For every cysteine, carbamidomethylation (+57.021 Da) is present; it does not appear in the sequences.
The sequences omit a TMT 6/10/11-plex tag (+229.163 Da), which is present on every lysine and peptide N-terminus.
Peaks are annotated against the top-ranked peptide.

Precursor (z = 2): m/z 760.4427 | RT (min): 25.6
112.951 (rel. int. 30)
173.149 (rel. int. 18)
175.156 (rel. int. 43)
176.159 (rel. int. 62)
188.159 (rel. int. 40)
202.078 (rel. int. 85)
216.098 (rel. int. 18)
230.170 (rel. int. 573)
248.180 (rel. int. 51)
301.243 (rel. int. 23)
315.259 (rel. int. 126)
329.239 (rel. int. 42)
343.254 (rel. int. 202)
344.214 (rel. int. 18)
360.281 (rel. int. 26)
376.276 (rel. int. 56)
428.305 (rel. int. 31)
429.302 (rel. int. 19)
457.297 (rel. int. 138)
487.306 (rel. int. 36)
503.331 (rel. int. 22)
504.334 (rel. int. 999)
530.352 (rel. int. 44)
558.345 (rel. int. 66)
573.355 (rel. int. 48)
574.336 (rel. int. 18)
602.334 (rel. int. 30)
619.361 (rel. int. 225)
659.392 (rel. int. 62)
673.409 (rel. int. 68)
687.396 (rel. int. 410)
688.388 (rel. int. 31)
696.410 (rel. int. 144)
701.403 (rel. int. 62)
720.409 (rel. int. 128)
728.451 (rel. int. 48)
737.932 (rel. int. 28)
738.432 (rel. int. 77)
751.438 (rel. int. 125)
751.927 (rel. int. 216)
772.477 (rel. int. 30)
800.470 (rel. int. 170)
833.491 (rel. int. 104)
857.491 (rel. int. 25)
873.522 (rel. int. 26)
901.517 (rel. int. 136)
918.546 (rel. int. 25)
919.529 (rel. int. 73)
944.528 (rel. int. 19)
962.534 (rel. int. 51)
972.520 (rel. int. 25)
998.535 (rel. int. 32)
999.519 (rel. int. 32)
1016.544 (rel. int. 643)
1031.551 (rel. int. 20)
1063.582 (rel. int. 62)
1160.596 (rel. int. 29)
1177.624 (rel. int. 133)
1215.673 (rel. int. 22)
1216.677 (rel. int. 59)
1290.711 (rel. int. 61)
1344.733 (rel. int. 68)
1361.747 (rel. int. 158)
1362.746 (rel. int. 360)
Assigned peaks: 504.334 y(2) +KQ; 619.361 y(3) +N(deam); 720.409 y(4) +T; 833.491 y(5) +L; 962.534 y(6) +E; 1063.582 y(7) +T; 1177.624 y(8) +N; 343.254 b(1) +L; 457.297 b(2) +N; 558.345 b(3) +T; 800.470 b(5) +EL; 901.517 b(6) +T; 1016.544 b(7) +N(deam); 487.306 y(2)-NH3; 602.334 y(3)-NH3; 944.528 y(6)-H2O; 1160.596 y(8)-NH3; 998.535 b(7)-H2O; 999.519 b(7)-NH3; 315.259 a(1); 429.302 a(2); 530.352 a(3); 772.477 a(5); 873.522 a(6); 751.438 prec-H2O++; 751.927 prec-NH3++; 216.098 NT internal; 574.336 TN(deam)K internal; 230.170 intact tag
Candidate sequences: {"LNTELTN(deam)KQ": "99%"}
Modified residues: deamidation on N7 | Molecular formula: C60[13C]8H116N14[15N]2O22 | Theoretical neutral mass: 1518.8659 Da | Bond coverage: 7 of 8 | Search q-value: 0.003 | Stretches of unproven order: K8-Q9

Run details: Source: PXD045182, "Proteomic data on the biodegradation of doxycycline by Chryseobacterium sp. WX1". The sample derives from Chryseobacterium sp. P567. The sample: strain: WX1; material: cells; time: 24 h; medium: doxycycline degradation medium. Digestion was done with trypsin. Spectra from Orbitrap Exploris 480, fragmentation method HCD.